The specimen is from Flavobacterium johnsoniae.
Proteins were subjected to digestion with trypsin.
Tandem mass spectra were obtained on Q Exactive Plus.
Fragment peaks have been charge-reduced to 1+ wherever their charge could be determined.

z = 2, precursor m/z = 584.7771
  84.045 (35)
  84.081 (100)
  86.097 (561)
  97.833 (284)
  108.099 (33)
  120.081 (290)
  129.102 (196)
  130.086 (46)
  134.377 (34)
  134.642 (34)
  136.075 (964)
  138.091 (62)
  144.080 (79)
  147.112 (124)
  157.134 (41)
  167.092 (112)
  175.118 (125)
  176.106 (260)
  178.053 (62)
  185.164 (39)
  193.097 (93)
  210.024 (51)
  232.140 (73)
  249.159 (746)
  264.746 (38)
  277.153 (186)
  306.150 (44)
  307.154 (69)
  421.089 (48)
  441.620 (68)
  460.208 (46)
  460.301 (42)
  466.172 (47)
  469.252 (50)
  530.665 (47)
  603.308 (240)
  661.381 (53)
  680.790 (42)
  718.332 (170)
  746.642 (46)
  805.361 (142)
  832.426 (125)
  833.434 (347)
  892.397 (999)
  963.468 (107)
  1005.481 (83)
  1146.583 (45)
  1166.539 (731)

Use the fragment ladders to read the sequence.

The precursor's neutral mass is 1167.540 Da, given m/z 584.7771 and charge 2+.

y series, read from the C-terminus, starting from water plus a proton (19.018):
y1 175.118: +156.100 = R
y2 232.140: +57.022 = G
y(n) 603.308: +371.168 = a gap that this step does not resolve
y(n) 718.332: +115.024 = D
y(n) 805.361: +87.029 = S
y(n) 892.397: +87.036 = S
y(n) 1005.481: +113.084 = L/I
Subtract the last y ion from the whole peptide (MH+): 163.07 = Y

Putting the steps together: YLSSD[gap 371.168]GR. This is not a full sequence. Any L could be I.

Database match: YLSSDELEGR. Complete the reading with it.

- ELE: calculated 371.169, observed 371.168
Its calculated mass is 1167.541 Da, and the precursor gives 1167.540.

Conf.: almost certain
Peak assignments:
- 84.05: imm. E-18
- 86.10: imm. L/I
- 136.08: imm. Y
- 175.12: y1
- 232.14: y2
- 249.16: a2
- 277.15: b2
- 603.31: y5
- 718.33: y6
- 805.36: y7
- 892.40: y8
- 1005.48: y9